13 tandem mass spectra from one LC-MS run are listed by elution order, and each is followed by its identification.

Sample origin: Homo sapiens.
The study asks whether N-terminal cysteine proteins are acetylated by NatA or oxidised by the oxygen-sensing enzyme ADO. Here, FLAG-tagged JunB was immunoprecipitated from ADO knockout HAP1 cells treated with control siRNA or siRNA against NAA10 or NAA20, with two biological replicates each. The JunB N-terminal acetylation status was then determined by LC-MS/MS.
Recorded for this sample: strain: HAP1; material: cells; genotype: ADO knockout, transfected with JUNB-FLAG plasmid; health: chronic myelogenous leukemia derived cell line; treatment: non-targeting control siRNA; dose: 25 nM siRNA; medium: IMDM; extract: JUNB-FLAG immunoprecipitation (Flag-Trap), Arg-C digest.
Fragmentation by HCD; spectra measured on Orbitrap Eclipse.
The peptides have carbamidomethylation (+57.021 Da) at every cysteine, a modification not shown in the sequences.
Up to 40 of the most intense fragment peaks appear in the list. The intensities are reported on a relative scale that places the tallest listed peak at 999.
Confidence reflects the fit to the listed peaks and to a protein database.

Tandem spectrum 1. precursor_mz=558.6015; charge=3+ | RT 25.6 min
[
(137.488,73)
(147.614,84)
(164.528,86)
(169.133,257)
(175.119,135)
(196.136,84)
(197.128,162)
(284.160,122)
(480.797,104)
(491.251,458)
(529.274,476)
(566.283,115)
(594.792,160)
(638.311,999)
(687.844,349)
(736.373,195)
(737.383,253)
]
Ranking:
1) SDPVSMPGSSRPVSDR, 90%
Elemental formula: C67H112N22O26S; Calculated mass: 1672.7839 Da; From protein: BCAS3 microtubule associated cell migration factor (BCAS3, Q9H6U6); Location: 797-812
Annotated peaks:
- 169.133: int(PV-CO)
- 175.119: y1+
- 197.128: int(PV)
- 284.160: int(PVS)
- 491.251: y14+++
- 529.274: y10++
- 594.792: y11++
- 638.311: y12++
- 687.844: y13++
- 736.373: y14++

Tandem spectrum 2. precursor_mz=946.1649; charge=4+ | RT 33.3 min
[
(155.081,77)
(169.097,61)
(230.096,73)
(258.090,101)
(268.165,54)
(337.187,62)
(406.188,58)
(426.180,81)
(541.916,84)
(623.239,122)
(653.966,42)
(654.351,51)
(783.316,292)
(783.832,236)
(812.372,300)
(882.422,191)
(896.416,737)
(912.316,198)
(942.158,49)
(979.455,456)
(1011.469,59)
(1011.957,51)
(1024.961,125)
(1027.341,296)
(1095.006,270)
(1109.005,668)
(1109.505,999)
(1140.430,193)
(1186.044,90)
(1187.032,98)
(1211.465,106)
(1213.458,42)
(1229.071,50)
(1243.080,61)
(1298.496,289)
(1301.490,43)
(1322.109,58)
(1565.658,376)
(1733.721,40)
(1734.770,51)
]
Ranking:
1) RPKCGPCRPEGCPAPAPCPAPGISALDECGCCAR, 90%
Elemental formula: C151H245N51O49S7; Calculated mass: 3780.6292 Da; From protein: Insulin-like growth factor-binding protein-like 1 (IGFBPL1, Q8WX77); Location: 35-68
Annotated peaks:
- 155.081: int(GP)
- 169.097: int(PA)
- 230.096: int(PC-CO)
- 258.090: int(PC)
- 268.165: int(PGI)
- 337.187: int(PAPA)
- 406.188: y3+
- 426.180: int(CPAP)
- 541.916: b14+++
- 623.239: y5+
- 812.372: b14++
- 896.416: b16++
- 912.316: y7+
- 1024.961: b18++
- 1027.341: y8+
- 1109.005: b20++
- 1109.505: b20++ isotope
- 1140.430: y9+
- 1186.044: b22++
- 1211.465: y10+
- 1298.496: y11+
- 1565.658: y14+

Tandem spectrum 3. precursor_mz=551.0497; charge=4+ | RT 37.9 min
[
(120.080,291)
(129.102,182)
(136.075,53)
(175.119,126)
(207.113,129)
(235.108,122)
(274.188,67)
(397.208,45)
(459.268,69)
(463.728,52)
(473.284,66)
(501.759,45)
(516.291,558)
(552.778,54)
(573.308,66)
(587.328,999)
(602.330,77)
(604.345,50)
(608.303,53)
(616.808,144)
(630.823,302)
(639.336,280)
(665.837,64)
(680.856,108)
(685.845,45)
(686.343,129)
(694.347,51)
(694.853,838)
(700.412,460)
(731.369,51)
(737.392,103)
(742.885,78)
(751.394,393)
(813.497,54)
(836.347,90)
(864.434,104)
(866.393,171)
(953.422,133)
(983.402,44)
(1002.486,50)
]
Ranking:
1) GVGGQEKHAPLADQILAGNAVR, 99%
Elemental formula: C94H157N31O30; Calculated mass: 2200.1713 Da; From protein: Bystin (BYSL, Q13895); Location: 9-30
Annotated peaks:
- 129.102: a2+
- 175.119: y1+
- 274.188: y2+
- 397.208: int(PLAD)
- 459.268: y4+
- 516.291: y5+
- 573.308: b12++
- 587.328: y6+
- 630.823: b13++
- 685.845: b14-H2O++
- 686.343: b14-NH3++
- 694.853: b14++
- 700.412: y7+
- 742.885: b15-NH3++
- 751.394: b15++
- 813.497: y8+
- 864.434: b9+
Likely also present: KTFNIKNDFTEEEEAQVR (4+, m/z 550.27): y4+ 473.284, y5+ 602.330, b5+ 604.345, y6+ 731.369

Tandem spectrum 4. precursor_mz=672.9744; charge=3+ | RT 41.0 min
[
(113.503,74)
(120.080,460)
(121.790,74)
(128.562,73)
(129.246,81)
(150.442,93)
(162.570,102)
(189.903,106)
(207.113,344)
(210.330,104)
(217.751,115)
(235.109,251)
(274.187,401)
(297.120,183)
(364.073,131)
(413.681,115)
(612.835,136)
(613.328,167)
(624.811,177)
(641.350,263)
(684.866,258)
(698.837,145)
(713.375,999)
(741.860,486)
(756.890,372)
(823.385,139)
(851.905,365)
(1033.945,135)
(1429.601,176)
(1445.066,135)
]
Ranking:
1) EGQGYSFVSRGEMEADVR, 90%
Elemental formula: C84H129N25O31S; Calculated mass: 2015.9007 Da; From protein: MAGUK p55 subfamily member 2 (MPP2, Q14168); Location: 419-436
Annotated peaks:
- 120.080: imm F
- 274.187: y2+
- 297.120: b3-H2O+
- 624.811: y11++
- 741.860: y13++
- 823.385: y14++
- 851.905: y15++

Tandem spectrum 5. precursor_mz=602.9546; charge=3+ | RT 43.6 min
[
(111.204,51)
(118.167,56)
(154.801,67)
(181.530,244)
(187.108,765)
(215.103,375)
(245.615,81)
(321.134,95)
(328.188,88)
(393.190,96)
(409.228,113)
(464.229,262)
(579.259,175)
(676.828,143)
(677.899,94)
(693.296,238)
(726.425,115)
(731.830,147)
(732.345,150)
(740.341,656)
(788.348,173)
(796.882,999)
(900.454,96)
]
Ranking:
1) DVILREMQENDASMR, 99%
Elemental formula: C72H123N23O27S2; Calculated mass: 1805.8400 Da; From protein: Cytochrome b-c1 complex subunit 1, mitochondrial (UQCRC1, P31930); Location: 166-180
Annotated peaks:
- 187.108: a2+
- 215.103: b2+
- 328.188: b3+
- 393.190: y3+
- 464.229: y4+
- 579.259: y5+
- 693.296: y6+
- 726.425: b6+
- 731.830: y12-NH3++
- 740.341: y12++
- 796.882: y13++

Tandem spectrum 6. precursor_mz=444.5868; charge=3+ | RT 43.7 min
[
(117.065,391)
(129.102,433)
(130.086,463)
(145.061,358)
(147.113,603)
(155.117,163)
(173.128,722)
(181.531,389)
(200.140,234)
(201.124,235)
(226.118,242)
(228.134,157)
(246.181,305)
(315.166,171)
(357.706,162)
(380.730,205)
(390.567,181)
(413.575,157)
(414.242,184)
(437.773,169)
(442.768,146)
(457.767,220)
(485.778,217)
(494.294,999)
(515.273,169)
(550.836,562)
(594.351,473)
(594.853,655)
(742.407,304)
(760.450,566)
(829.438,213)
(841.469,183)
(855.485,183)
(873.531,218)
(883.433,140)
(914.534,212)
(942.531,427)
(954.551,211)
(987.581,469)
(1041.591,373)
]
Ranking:
1) GSSLNIMRNLVK, 99%
Elemental formula: C56H102N18O17S; Calculated mass: 1330.7391 Da; From protein: Ketosamine-3-kinase (FN3KRP, Q9HA64); Location: 298-309
Annotated peaks:
- 117.065: a2+
- 129.102: y1-H2O+
- 130.086: y1-NH3+
- 145.061: b2+
- 147.113: y1+
- 173.128: int(SL-CO)
- 200.140: int(LN-CO)
- 201.124: int(SL)
- 228.134: int(LN)
- 246.181: y2+
- 315.166: int(SLN)
- 380.730: y6++
- 485.778: y8-NH3++
- 494.294: y8++
- 515.273: int(NIMR)
- 550.836: y9++
- 594.351: y10++
- 594.853: y10++ isotope
- 760.450: y6+
- 873.531: y7+
- 987.581: y8+

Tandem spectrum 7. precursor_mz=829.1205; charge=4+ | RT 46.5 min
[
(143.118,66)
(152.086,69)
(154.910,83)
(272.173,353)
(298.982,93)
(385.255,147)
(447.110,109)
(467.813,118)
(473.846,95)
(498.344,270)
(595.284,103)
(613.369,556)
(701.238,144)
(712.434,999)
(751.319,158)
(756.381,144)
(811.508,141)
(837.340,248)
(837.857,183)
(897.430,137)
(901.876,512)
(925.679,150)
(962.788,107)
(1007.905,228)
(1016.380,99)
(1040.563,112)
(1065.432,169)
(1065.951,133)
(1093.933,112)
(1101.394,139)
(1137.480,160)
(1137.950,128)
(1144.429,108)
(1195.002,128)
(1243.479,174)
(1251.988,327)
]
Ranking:
1) GISKHSTSGTDEGEDGDEPDDGSNDVVDLLPR, 90%
Elemental formula: C133H209N39O60; Calculated mass: 3312.4502 Da; From protein: Cytoskeleton-associated protein 5 (CKAP5, Q14008); Location: 823-854
Annotated peaks:
- 143.118: a2+
- 272.173: y2+
- 385.255: y3+
- 498.344: y4+
- 613.369: y5+
- 712.434: y6+
- 751.319: b15++
- 756.381: y14++
- 811.508: y7+
- 837.340: b17++
- 901.876: b18++
- 1007.905: b20++
- 1040.563: y9+
- 1065.432: b21++
- 1093.933: b22++
- 1243.479: b25-NH3++
- 1251.988: b25++

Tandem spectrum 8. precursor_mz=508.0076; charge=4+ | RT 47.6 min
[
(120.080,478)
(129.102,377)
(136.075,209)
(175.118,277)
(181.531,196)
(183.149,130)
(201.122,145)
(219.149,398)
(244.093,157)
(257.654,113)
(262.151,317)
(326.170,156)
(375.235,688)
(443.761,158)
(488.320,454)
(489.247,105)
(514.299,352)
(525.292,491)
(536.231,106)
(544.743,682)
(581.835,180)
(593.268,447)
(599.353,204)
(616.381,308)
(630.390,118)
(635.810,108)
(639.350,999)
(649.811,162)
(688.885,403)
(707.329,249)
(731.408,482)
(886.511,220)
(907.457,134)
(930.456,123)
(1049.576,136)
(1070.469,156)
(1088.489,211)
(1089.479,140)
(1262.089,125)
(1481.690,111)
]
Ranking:
1) VKKDDEEEDPLDQLISR, 99%
Elemental formula: C85H141N23O34; Calculated mass: 2028.0011 Da; From protein: Cytochrome c oxidase assembly factor 4 homolog, mitochondrial (COA4, Q9NYJ1); Location: 15-31
Annotated peaks:
- 175.118: y1+
- 201.122: int(IS)
- 244.093: int(DQ)
- 262.151: y2+
- 326.170: int(DPL)
- 375.235: y3+
- 488.320: y4+
- 536.231: b9-NH3++
- 544.743: b9++
- 593.268: b10++
- 599.353: y5-NH3+
- 616.381: y5+
- 649.811: b11++
- 707.329: b12++
- 731.408: y6+
- 1070.469: b9-H2O+
- 1088.489: b9+

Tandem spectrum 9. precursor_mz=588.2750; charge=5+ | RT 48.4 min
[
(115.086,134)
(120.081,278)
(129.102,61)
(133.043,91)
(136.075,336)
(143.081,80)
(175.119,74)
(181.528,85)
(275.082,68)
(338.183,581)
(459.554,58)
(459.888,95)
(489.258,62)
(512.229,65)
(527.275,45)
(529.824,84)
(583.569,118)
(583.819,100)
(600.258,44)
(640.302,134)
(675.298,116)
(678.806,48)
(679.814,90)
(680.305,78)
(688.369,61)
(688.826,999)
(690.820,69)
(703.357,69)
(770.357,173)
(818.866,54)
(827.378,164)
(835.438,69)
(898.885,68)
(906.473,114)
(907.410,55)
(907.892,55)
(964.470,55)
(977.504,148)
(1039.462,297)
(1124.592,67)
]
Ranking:
1) AAGSPHLTLEFCNYPSSMRDHIDYR, 90%
Elemental formula: C127H189N37O40S2; Calculated mass: 2936.3334 Da; From protein: Target of EGR1 protein 1 (TOE1, Q96GM8); Location: 260-284
Annotated peaks:
- 115.086: a2+
- 120.081: imm F
- 133.043: imm C(cam)
- 136.075: imm Y
- 143.081: b2+
- 175.119: y1+
- 275.082: int(CN)
- 338.183: y2+
- 459.554: y11+++
- 459.888: y11+++ isotope
- 489.258: b10++
- 640.302: y10++
- 679.814: y11-H2O++
- 680.305: y11-NH3++
- 688.826: y11++
- 690.820: b13-H2O++
- 703.357: y5+
- 770.357: y12++
- 818.866: y13-NH3++
- 827.378: y13++
- 898.885: y14-NH3++
- 977.504: b10+
- 1124.592: b11+

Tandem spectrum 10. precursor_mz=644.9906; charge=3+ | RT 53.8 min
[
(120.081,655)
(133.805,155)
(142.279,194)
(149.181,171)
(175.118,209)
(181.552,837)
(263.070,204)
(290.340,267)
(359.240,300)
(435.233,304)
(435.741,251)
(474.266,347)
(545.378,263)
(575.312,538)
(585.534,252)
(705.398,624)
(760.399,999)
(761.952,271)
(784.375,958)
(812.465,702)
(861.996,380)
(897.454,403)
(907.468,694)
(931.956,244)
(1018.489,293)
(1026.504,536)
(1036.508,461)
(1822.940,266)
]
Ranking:
1) IQHGSGFGIEFNATDALR, 90%
Elemental formula: C85H129N25O27; Calculated mass: 1931.9490 Da; From protein: TIP41-like protein (TIPRL, O75663); Location: 57-74
Annotated peaks:
- 120.081: imm F
- 175.118: y1+
- 359.240: y3+
- 474.266: y4+
- 575.312: y5+
- 760.399: y7+
- 784.375: b8+
- 897.454: b9+
- 907.468: y8+
- 1018.489: y9-H2O+
- 1026.504: b10+
- 1036.508: y9+

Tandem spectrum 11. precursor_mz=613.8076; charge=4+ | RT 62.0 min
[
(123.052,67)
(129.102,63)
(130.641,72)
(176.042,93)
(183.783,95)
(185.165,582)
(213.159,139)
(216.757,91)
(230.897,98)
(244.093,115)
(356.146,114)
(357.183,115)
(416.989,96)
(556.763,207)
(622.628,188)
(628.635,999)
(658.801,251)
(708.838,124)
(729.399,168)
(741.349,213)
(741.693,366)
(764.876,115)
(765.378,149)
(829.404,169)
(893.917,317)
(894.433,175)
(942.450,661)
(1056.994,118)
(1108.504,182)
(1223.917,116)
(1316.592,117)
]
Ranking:
1) LVQDLPEELVHAGWEKCWSR, 90%
Elemental formula: C110H166N30O32S; Calculated mass: 2451.2005 Da; From protein: mRNA (2'-O-methyladenosine-N(6)-)-methyltransferase (PCIF1, Q9H4Z3); Location: 36-55
Annotated peaks:
- 185.165: a2+
- 213.159: b2+
- 244.093: int(QD)
- 356.146: int(PEE)
- 628.635: y15+++
- 658.801: y10++
- 764.876: y12++
- 765.378: y12++ isotope
- 829.404: y13++
- 893.917: y14++
- 942.450: y15++
- 1108.504: y8+
- 1316.592: y10+

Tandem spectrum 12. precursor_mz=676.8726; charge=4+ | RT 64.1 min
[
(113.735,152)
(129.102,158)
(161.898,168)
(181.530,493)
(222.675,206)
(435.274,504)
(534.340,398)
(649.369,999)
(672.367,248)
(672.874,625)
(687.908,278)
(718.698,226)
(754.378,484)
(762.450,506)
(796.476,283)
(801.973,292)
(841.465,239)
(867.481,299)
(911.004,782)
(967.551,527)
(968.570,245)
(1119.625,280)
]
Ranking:
1) QSKNEALLSMVEKKGDLALDVLFR, 90%
Elemental formula: C119H202N32O37S; Calculated mass: 2703.4629 Da; From protein: Caspase recruitment domain-containing protein 8 (CARD8, Q9Y2G2); Location: 496-519
Annotated peaks:
- 435.274: y3+
- 534.340: y4+
- 649.369: y5+
- 672.367: precursor-H2O++++
- 687.908: y12++
- 754.378: b7-NH3+
- 762.450: y6+
- 801.973: y14++
- 867.481: y15++
- 911.004: y16++
- 967.551: y17++

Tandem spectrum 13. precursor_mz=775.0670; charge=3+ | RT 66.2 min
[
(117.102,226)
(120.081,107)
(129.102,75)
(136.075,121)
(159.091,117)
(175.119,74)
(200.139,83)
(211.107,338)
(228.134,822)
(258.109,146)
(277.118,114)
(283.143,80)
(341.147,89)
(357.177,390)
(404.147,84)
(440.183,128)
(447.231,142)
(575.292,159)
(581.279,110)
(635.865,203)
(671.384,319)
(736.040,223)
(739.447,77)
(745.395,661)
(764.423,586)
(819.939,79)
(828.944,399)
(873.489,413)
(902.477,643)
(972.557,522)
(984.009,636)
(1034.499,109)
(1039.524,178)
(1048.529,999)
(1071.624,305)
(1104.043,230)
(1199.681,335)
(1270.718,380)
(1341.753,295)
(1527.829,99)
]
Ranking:
1) VQEYFEWAAQVVKGLQGTNR, 99%
Elemental formula: C105H159N29O31; Calculated mass: 2322.1757 Da; From protein: Guanosine-3',5'-bis(diphosphate) 3'-pyrophosphohydrolase MESH1 (HDDC3, Q8N4P3); Location: 143-162
Annotated peaks:
- 120.081: imm F
- 136.075: imm Y
- 159.091: imm W
- 175.119: y1+
- 200.139: a2+
- 211.107: b2-NH3+
- 228.134: b2+
- 258.109: int(QE)
- 277.118: int(FE)
- 357.177: b3+
- 440.183: int(EYF)
- 447.231: y4+
- 575.292: y5+
- 635.865: y12++
- 671.384: y13++
- 745.395: y7+
- 764.423: y14++
- 819.939: y15-H2O++
- 828.944: y15++
- 873.489: y8+
- 902.477: y16++
- 972.557: y9+
- 984.009: y17++
- 1039.524: y18-H2O++
- 1048.529: y18++
- 1071.624: y10+
- 1104.043: y19-NH3++
- 1199.681: y11+
- 1270.718: y12+
- 1341.753: y13+
- 1527.829: y14+